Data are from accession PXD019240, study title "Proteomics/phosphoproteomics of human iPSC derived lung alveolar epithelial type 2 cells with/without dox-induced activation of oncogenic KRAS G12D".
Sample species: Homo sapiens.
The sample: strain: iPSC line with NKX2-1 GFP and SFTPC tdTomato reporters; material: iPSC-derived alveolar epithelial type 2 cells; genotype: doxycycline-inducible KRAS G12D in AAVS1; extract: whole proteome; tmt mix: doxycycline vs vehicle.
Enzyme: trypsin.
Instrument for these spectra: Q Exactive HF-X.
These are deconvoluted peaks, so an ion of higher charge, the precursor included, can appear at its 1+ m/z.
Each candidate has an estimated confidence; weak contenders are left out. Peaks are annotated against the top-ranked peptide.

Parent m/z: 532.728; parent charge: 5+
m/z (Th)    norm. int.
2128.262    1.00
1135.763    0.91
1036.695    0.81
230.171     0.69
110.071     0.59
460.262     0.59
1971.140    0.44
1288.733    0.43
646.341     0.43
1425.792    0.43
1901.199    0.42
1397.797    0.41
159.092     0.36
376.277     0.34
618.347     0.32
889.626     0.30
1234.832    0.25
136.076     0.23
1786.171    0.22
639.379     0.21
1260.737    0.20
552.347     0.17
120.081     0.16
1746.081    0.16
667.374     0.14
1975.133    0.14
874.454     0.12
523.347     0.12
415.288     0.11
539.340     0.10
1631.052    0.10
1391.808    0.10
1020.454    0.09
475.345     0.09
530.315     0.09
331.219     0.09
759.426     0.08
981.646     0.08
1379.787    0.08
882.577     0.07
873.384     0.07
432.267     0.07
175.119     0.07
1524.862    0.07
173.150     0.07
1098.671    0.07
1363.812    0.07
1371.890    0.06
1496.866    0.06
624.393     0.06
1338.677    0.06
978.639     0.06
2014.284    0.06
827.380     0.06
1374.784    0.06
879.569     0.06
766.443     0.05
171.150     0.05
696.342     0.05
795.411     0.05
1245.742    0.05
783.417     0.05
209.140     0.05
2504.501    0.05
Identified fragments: 376.277 [y1 +K[TMT6plex]] | 475.345 [y2 +V] | 889.626 [y4 +GK[TMT6plex]] | 1036.695 [y5 +F] | 1135.763 [y6 +V] | 1234.832 [y7 +V] | 1371.890 [y8 +H] | 1786.171 [y10 +GK[TMT6plex]] | 1901.199 [y11 +D] | 2014.284 [y12 +L] | 331.219 [b1 +[TMT6plex]-T] | 460.262 [b2 +E] | 646.341 [b3 +W] | 759.426 [b4 +L] | 874.454 [b5 +D] | 1288.733 [b7 +GK[TMT6plex]] | 1425.792 [b8 +H] | 1524.862 [b9 +V] | 432.267 [a2] | 618.347 [a3] | 1260.737 [a7] | 1397.797 [a8] | 1496.866 [a9] | 415.288 [int GK[TMT6plex]] | 530.315 [int DGK[TMT6plex]] | 552.347 [int GK[TMT6plex]H] | 667.374 [int DGK[TMT6plex]H] | 110.071 [Imm-H] | 120.081 [Imm-F] | 159.092 [Imm-W] | 230.171 [intact tag]
Peptide call: [TMT6plex]-TEWLDGK[TMT6plex]HVVFGK[TMT6plex]VK[TMT6plex] (0.99)
Modified residues: a TMT 6/10/11-plex tag on the N-terminus, a TMT 6/10/11-plex tag on K7, a TMT 6/10/11-plex tag on K13 and a TMT 6/10/11-plex tag on K15
Elemental formula: C114[13C]16H207N25[15N]4O29
Calculated mass: 2658.6033 Da
Intensity explained: 69%
Backbone bonds with an ion: 12 of 14
From protein: Peptidyl-prolyl cis-trans isomerase A (PPIA, P62937)